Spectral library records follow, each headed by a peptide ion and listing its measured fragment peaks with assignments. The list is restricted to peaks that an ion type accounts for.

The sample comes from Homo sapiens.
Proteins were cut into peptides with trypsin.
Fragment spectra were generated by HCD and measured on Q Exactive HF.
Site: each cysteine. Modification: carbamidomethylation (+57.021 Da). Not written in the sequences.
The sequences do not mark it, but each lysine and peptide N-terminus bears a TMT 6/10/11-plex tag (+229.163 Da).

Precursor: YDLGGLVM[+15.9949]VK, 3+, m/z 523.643
  [136.0758, 545] = Y immonium
  [219.1163, 530] = int VM[+15.9949]-CO
  [230.1704, 3640] = intact tag
  [247.1113, 215] = int VM[+15.9949]
  [279.6943, 687] = y3-CH4SO^2
  [311.6931, 214] = y3^2
  [359.2495, 154] = y1-NH3
  [365.2384, 381] = a1
  [376.2758, 5908] = y1
  [393.2336, 653] = b1
  [457.3336, 230] = y2-H2O
  [475.3443, 4187] = y2
  [508.2607, 4209] = b2
  [558.3816, 3850] = y3-CH4SO
  [593.3503, 323] = a3
  [621.3448, 1094] = b3
  [622.3798, 1133] = y3
  [657.4500, 622] = y4-CH4SO
  [678.3660, 2510] = b4
  [707.3926, 1075] = a5
  [735.3874, 9999] = b5
  [820.4767, 2624] = a6
  [848.4715, 3278] = b6
  [947.5386, 336] = b7
Confidence in the match: secure

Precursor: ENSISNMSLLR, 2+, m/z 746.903
  [112.0872, 464] = R-NH3 immonium
  [158.0924, 1068] = y1-NH3
  [175.1190, 4151] = y1
  [202.0822, 547] = int NS
  [230.1702, 9999] = intact tag
  [271.1763, 833] = y2-NH3
  [288.2029, 456] = y2
  [331.2175, 2049] = a1
  [359.2125, 2817] = b1
  [473.2554, 926] = b2
  [532.2927, 1026] = a3
  [542.2774, 435] = b3-H2O
  [560.2880, 2445] = b3
  [645.3765, 980] = a4
  [673.3715, 1710] = b4
  [716.3769, 413] = y6-NH3
  [742.3924, 664] = b5-H2O
  [760.4034, 1374] = b5
  [820.4341, 1106] = y7
  [874.4467, 2808] = b6
  [933.5173, 661] = y8
  [1005.4872, 1003] = b7
  [1020.5526, 605] = y9
  [1074.5083, 1172] = b8-H2O
  [1092.5187, 1214] = b8
  [1134.5938, 1517] = y10
Confidence in the match: secure

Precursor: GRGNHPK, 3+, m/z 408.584
  [110.0716, 9828] = H immonium
  [222.1501, 493] = b2^2
  [230.1703, 5214] = intact tag
  [237.1679, 1666] = y2^2
  [287.1913, 324] = b1
  [307.6822, 630] = b4^2
  [367.6983, 748] = b5-NH3^2
  [376.2116, 567] = b5^2
  [376.2758, 4997] = y1
  [402.9081, 487] = precursor-NH3^3
  [426.2657, 565] = b2-NH3
  [473.3286, 9999] = y2
  [483.2879, 849] = b3-NH3
  [500.3144, 595] = b3
  [586.3621, 461] = a4
  [597.3307, 5317] = b4-NH3
  [614.3566, 1675] = b4
  [723.4208, 1942] = a5
  [734.3895, 1008] = b5-NH3
  [751.4158, 991] = b5
Confidence in the match: secure

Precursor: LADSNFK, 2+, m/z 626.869
  [120.0810, 1035] = F immonium
  [230.1703, 9999] = intact tag
  [315.2591, 962] = a1
  [343.2539, 1229] = b1
  [376.2756, 3672] = y1
  [386.2962, 379] = a2
  [414.2913, 1828] = b2
  [523.3442, 705] = y2
  [529.3185, 1805] = b3
  [616.3503, 458] = b4
  [724.4188, 1132] = y4
  [730.3918, 589] = b5
  [839.4470, 278] = y5
  [849.4658, 335] = a6
  [877.4594, 387] = b6
  [910.4830, 556] = y6
Confidence in the match: secure